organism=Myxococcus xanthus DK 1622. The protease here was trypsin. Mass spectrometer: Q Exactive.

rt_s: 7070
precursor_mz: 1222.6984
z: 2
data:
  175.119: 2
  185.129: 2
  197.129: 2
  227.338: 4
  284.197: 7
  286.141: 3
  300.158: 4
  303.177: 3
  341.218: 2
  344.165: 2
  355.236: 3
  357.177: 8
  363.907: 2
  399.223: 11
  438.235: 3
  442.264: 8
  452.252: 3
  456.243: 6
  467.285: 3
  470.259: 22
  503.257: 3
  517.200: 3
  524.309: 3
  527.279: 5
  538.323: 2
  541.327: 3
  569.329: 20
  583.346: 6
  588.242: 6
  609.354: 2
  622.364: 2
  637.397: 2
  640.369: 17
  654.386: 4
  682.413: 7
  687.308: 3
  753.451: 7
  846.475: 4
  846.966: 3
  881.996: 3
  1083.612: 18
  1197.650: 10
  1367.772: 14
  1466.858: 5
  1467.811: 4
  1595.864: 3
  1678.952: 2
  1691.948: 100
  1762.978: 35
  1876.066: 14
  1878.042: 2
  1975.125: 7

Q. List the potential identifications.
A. GLDLAVIAPGAVGLNPSLAVLAEGAR - confident, 99%

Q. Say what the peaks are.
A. y1 (175.12), y3 (303.18), y5 (503.26), y11 (1083.61), y12 (1197.65), y14 (1367.77), y18 (1691.95), y18 2+ (846.48), y19 (1762.98), y19 2+ (882.00), y20 (1876.07), y21 (1975.13), b3 (286.14), b4 (399.22), b5 (470.26), b6 (569.33), b7 (682.41), b8 (753.45), b5-H2O (452.25), a5 (442.26), internal LA (185.13), internal LAV (284.20), internal DLA (300.16), internal AVGL (341.22), internal AVIA (355.24)